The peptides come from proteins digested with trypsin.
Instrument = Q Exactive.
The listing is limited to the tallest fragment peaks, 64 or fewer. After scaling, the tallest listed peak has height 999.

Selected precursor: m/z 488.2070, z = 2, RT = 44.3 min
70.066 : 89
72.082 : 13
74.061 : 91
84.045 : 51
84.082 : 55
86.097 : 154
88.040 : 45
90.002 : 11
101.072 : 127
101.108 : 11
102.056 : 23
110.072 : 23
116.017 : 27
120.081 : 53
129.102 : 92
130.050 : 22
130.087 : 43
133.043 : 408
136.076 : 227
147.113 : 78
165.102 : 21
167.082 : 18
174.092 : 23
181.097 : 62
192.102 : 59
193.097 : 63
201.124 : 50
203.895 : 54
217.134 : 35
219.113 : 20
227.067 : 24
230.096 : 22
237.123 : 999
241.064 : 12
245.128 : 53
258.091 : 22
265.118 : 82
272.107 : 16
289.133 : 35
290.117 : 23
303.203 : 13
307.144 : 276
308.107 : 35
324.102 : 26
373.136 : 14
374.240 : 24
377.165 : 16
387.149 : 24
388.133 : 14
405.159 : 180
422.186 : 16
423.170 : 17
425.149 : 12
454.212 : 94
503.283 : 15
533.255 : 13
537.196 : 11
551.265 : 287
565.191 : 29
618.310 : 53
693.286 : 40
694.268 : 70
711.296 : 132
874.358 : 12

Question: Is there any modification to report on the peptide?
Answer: Yes, it carries carbamidomethylation on C3 and carbamidomethylation on C6.

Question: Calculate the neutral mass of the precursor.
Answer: 974.399 Da, which is the difference m/z − 1.00728 multiplied by 2.

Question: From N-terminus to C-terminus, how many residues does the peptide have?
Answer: It contains 7 residues.

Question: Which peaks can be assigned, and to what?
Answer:
237.123,a2
133.043,Imm-C(cam)
551.265,y4
307.144,y2
136.076,Imm-Y
405.159,internal C(+57.02)PF
711.296,y5
454.212,y3
129.102,y1-18
74.061,a1
70.066,Imm-P
265.118,b2
147.113,y1
694.268,y5-17
84.082,Imm-K-17
245.128,internal PF
120.081,Imm-F
130.087,y1-17
217.134,internal PF-28
308.107,internal FC(+57.02)
289.133,y2-18
565.191,internal C(+57.02)PFC(+57.02)
324.102,internal YC(+57.02)
290.117,y2-17
258.091,internal C(+57.02)P
230.096,internal C(+57.02)P-28
533.255,y4-18
425.149,b3
874.358,y6
101.108,Imm-K

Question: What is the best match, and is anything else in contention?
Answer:
1) TYC(+57.02)PFC(+57.02)K: almost certain

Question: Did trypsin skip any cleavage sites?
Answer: No, none.

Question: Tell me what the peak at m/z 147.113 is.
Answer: You are looking at y1 at m/z 147.113, which corresponds to the last residue (K), charge 1+.